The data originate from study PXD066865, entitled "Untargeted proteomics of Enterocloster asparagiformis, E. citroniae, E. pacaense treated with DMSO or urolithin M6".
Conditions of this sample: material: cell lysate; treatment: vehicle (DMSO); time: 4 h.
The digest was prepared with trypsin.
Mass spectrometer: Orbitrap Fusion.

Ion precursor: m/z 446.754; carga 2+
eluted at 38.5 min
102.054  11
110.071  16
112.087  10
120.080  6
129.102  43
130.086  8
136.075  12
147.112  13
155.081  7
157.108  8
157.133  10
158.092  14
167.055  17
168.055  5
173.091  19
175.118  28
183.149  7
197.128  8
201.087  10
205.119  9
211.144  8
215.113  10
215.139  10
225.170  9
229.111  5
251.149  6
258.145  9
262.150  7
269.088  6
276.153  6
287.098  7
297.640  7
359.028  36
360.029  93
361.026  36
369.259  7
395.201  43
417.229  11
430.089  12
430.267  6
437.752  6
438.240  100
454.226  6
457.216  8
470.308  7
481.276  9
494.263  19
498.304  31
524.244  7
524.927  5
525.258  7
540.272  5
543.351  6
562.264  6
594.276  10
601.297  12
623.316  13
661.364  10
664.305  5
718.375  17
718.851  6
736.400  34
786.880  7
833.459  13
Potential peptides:
1) RLVEYGR 0.99
Chemical formula: C39H65N13O11; Calculated monoisotopic mass: 891.4926 Da; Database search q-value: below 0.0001; Stretches of unproven order: none
Annotated peaks:
175.12,y1
395.20,y3
524.24,y4
623.32,y5
736.40,y6
369.26,b3
498.30,b4
661.36,b5
718.38,b6
157.11,y1-H2O
158.09,y1-NH3
215.11,y2-NH3
481.28,b4-NH3
470.31,a4
437.75,prec-H2O++
438.24,prec-NH3++
102.05,E immonium
112.09,R-NH3 immonium
136.08,Y immonium